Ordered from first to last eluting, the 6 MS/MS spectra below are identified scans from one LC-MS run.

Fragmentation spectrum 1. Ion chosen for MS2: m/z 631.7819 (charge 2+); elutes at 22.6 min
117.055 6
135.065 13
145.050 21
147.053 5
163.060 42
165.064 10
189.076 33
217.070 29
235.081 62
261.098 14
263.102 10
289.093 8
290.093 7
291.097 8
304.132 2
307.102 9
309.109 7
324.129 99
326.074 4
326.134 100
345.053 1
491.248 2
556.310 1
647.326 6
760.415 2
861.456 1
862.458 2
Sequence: S(ph)YATLGVGGMAR
Probability correct: 85%
Marked peaks: 304.132: b3-H3PO4, 491.248: y5, 647.326: y7, 760.415: y8, 861.456: y9

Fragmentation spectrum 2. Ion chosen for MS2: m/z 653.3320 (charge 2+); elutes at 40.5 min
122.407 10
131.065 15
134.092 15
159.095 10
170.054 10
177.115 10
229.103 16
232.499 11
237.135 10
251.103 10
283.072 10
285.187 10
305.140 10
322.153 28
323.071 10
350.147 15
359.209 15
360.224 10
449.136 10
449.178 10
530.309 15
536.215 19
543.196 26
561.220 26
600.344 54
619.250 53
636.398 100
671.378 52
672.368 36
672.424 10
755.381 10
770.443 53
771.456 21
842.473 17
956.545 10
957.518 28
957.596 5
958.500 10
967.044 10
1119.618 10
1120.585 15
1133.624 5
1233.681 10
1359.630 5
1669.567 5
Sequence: WYDAVAAAVSPR
Probability correct: 90%
Marked peaks: 322.153: a2, 350.147: b2, 359.209: y3, 536.215: b4, 600.344: y6, 671.378: y7, 770.443: y8

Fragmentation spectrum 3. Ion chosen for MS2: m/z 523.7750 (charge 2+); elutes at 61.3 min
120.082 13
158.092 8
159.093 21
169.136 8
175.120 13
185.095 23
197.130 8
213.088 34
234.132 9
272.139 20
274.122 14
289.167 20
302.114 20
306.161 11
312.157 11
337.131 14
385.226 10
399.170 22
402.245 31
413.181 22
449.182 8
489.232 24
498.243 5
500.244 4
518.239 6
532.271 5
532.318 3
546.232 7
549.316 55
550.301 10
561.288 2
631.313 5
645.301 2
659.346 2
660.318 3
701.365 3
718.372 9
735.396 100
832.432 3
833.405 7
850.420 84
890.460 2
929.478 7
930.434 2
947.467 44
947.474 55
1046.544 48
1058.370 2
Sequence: VPDWFLNR
Probability correct: 99%
Marked peaks: 120.082: immonium F, 158.092: y1-NH3, 159.093: immonium W, 169.136: a2, 175.120: y1, 197.130: b2, 213.088: internal PD, 272.139: y2-NH3, 274.122: internal DW-CO, 289.167: y2, 302.114: internal DW, 312.157: b3, 385.226: y3-NH3, 399.170: internal PDW, 402.245: y3, 449.182: internal DWF, 498.243: b4, 549.316: y4, 561.288: internal WFLN, 645.301: b5, 718.372: y5-NH3, 735.396: y5, 833.405: y6-NH3, 850.420: y6, 929.478: y7-H2O, 930.434: y7-NH3, 947.474: y7, 1046.544: precursor

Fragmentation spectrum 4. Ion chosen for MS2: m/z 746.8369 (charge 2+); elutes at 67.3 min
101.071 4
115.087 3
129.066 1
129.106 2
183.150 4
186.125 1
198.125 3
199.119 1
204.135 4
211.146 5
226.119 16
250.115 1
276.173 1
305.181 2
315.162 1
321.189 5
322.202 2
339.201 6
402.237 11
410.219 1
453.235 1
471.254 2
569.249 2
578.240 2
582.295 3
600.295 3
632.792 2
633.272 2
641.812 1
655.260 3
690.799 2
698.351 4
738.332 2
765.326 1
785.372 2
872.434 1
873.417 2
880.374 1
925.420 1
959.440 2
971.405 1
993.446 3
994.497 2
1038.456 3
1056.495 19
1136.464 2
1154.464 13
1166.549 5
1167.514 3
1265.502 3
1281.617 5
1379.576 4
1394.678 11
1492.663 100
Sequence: IPQPSSGQES(ph)PTGK
Probability correct: 98%
Marked peaks: 101.071: immonium Q, 183.150: a2, 204.135: y2, 211.146: b2, 305.181: y3, 321.189: b3-H2O, 339.201: b3, 402.237: y4, 471.254: y5-H3PO4, 600.295: y6-H3PO4, 738.332: precursor-NH3(2+), 785.372: y8-H3PO4, 959.440: y10-H3PO4, 993.446: b10-H3PO4, 1056.495: y11-H3PO4, 1136.464: y11-H2O, 1154.464: y11, 1265.502: y12-NH3, 1281.617: y13-H3PO4, 1379.576: y13, 1492.663: precursor

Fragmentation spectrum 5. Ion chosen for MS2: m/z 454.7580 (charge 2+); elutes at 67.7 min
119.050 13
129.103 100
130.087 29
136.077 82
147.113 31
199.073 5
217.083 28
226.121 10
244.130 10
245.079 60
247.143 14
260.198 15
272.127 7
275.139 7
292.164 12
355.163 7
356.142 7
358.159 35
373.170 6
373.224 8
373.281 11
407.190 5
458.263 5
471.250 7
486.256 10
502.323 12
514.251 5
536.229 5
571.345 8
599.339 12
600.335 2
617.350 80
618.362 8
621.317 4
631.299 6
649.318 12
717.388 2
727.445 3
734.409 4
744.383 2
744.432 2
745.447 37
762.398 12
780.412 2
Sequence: YKDELIK
Probability correct: 99%
Marked peaks: 129.103: y1-H2O, 130.087: y1-NH3, 136.077: immonium Y, 147.113: y1, 244.130: internal KD, 260.198: y2, 275.139: b2-NH3, 292.164: b2, 355.163: internal KDE-H2O, 358.159: internal DEL, 373.170: internal KDE, 373.224: y6(2+), 373.281: y3, 407.190: b3, 486.256: internal KDEL, 502.323: y4, 536.229: b4, 599.339: y5-H2O, 600.335: y5-NH3, 617.350: y5, 631.299: b5-H2O, 649.318: b5, 727.445: y6-H2O, 734.409: a6, 744.383: b6-H2O, 745.447: y6, 762.398: b6

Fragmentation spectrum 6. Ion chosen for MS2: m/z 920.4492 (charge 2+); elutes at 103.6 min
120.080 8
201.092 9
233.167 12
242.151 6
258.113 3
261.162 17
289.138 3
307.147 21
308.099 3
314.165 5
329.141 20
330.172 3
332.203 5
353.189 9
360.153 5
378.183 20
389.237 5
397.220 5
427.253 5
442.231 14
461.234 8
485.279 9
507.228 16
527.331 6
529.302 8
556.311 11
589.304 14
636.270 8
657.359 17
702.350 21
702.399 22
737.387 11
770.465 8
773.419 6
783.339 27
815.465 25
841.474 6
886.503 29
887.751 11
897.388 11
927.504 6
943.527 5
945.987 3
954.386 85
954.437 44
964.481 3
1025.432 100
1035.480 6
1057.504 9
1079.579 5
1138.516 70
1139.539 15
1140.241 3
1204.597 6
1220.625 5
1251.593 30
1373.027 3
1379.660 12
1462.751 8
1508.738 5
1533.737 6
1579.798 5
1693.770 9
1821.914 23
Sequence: FLAEQLLAGNFEEAC(cam)K
Probability correct: 99%
Marked peaks: 120.080: immonium F, 233.167: a2, 242.151: internal QL, 261.162: b2, 307.147: y2, 332.203: b3, 378.183: y3, 442.231: internal LAEQ, 461.234: b4, 507.228: y4, 589.304: b5, 636.270: y5, 783.339: y6, 815.465: b7, 886.503: b8, 897.388: y7, 943.527: b9, 954.386: y8, 1025.432: y9, 1138.516: y10, 1251.593: y11, 1379.660: y12, 1533.737: b14, 1693.770: b15

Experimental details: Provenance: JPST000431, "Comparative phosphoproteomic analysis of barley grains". The study asks how abscisic acid signalling through protein phosphorylation changes during after-ripening, when barley seed dormancy is lost. Phosphoproteomes of embryos from barley grains were compared. Recorded for this sample: organism: Hordeum vulgare; material: seed embryo; extract: phosphopeptide enrichment (HAMMOC). The proteins underwent trypsin digestion. MS instrument: TripleTOF 5600.